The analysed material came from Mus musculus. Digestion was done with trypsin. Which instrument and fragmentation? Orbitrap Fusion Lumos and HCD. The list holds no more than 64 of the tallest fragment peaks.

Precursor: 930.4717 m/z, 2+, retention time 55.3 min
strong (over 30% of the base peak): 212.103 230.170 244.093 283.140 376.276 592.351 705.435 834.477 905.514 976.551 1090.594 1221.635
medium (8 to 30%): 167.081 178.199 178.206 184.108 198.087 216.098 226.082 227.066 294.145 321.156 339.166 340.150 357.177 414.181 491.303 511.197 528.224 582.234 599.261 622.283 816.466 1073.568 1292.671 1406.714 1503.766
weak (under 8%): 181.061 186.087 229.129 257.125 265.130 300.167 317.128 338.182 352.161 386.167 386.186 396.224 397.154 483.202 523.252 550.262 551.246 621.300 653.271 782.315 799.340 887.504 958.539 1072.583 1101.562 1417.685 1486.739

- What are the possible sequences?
  1. QDLPNAMNAAEITDK(+229.16)	0.99

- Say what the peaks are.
  y1+ = 376.28 | y2+ = 491.30 | y3+ = 592.35 | y4+ = 705.44 | y5+ = 834.48 | y6+ = 905.51 | y7+ = 976.55 | y8+ = 1090.59 | y9+ = 1221.64 | y10+ = 1292.67 | y11+ = 1406.71 | y12+ = 1503.77 | b2+ = 244.09 | b3+ = 357.18 | y5-H2O+ = 816.47 | y6-H2O+ = 887.50 | y7-H2O+ = 958.54 | y8-H2O+ = 1072.58 | y8-NH3+ = 1073.57 | y12-NH3+ = 1486.74 | b2-H2O+ = 226.08 | b2-NH3+ = 227.07 | b3-H2O+ = 339.17 | b3-NH3+ = 340.15 | b5-H2O+ = 550.26 | b5-NH3+ = 551.25 | b6-H2O+ = 621.30 | b6-NH3+ = 622.28 | a2+ = 216.10 | internal PN-CO = 184.11 | internal NA = 186.09 | internal PN = 212.10 | internal NAA = 257.13 | internal PNA = 283.14 | internal NAM = 317.13 | internal NAAE = 386.17 | internal LPNA = 396.22 | internal PNAM = 414.18 | internal PNAMN = 528.22 | internal PNAMNA = 599.26 | cleaved tag = 230.17